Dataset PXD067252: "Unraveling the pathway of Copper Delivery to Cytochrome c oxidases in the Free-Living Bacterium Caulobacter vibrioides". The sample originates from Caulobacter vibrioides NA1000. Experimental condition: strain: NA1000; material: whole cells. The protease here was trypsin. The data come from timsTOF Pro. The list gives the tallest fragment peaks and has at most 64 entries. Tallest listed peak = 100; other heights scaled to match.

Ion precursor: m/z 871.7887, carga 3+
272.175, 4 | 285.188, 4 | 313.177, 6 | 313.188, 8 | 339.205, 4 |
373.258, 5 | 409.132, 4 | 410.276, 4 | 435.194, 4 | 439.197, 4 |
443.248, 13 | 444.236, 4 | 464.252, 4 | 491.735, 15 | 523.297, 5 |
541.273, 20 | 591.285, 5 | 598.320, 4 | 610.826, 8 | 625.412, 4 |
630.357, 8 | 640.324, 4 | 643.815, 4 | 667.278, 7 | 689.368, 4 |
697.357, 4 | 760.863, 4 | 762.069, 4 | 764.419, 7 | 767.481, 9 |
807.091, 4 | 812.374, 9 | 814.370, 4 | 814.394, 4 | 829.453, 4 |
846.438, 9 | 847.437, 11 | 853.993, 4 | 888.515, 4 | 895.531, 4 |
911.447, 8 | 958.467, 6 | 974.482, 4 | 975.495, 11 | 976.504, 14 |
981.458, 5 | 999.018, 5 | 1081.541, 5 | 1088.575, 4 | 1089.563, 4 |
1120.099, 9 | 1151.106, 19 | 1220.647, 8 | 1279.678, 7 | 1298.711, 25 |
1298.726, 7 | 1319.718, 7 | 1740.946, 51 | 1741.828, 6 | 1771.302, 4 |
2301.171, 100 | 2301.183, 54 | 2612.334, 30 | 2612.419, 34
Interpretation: AAGLPVM(ox)DSVSHIVPVLVGDPVHC(cam)K
Match confidence: good
Lower-ranked matches: none in contention
PTMs: oxidation on M7 and carbamidomethylation on C24
Formula: C115H189N31O34S2
Theoretical neutral mass: 2612.3455 Da
Bonds covered: 7 of 24
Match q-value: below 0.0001
Protein: 5-aminolevulinate synthase (CCNA_01417, A0A0H3C6H4)
Residues: 318-342
Protein's organism: Caulobacter vibrioides
Observed mass: 2612.344 Da
Order taken from the database: A1-L4, P5-H12, P15-L17, G19-D20, P21-K25
Explained peaks: b_4 at 313.19; internal AGLP at 339.21; b_12++ at 591.29; y_11++ at 610.83; y_5 at 640.32; b_14++ at 697.36; y_7 at 812.37; y_8 at 911.45; y_11 at 1220.65; y_12 at 1319.72; y_21 at 2301.17
Likely interfering peptide: LTIDPLLQSEGAEVVR, 2+, precursor 870.48. Ions: y_3 at 373.26; b_4 at 443.25; y_6 at 630.36; y_8 at 846.44